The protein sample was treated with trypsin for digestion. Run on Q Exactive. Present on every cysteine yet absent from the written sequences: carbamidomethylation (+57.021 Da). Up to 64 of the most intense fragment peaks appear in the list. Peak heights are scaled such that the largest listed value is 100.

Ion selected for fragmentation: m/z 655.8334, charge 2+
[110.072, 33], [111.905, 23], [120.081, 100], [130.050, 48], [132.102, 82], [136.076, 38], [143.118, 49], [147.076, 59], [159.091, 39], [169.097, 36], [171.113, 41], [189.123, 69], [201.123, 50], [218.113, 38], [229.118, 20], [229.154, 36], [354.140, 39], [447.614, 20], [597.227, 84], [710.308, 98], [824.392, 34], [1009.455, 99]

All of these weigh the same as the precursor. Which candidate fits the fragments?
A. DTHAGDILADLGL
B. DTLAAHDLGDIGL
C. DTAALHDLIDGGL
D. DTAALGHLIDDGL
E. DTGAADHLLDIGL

Answer: A

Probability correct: 99%
Peak annotations: Imm-H 110.072, y1 132.102, y2-H2O 171.113, y2 189.123, DI-CO internal 201.123, DI internal 229.118, b3 354.140, b6 597.227, b7 710.308, b10 1009.455